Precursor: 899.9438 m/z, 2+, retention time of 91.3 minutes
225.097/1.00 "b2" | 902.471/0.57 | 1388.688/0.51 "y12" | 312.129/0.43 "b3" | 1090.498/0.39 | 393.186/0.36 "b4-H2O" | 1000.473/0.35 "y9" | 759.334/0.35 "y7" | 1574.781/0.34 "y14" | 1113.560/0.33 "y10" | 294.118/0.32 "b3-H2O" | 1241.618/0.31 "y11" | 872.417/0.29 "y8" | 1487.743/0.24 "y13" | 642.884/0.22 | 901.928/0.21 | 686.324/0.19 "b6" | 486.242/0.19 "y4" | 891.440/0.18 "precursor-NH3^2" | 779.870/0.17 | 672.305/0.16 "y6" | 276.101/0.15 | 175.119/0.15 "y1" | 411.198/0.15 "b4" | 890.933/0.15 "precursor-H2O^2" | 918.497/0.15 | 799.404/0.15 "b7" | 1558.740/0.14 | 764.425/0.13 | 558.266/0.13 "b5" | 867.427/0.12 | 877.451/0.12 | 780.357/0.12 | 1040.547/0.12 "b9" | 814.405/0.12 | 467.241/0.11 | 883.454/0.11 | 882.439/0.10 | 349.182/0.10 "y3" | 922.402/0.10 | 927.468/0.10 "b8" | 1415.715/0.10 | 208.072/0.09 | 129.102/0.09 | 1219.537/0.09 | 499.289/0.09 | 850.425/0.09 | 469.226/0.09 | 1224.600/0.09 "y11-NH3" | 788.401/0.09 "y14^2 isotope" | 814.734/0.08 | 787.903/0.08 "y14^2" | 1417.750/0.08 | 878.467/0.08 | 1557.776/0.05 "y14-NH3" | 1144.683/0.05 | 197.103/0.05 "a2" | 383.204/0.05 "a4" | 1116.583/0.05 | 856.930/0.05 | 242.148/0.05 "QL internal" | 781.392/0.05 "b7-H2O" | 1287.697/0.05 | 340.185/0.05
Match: SHSVFQLQISGEHSSR (confident)
Precursor error: -1.5 ppm | Intensity explained: 63% | Backbone bonds with an ion: 12 of 15 | Protein: Kinesin-like protein KIFC1 (KIFC1, Q9BW19) | Protein positions: 538-553 | Precursor neutral mass: 1797.873 Da

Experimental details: The sample under study is from Homo sapiens. Experimental condition: strain: K562; treatment: none (nuclear proteome); extract: nuclear extract, FASP digest; method: label-free, SAX fractionation; fraction: SAX pH 11. Peptides were produced with trypsin as the protease. Peptides were fragmented with HCD.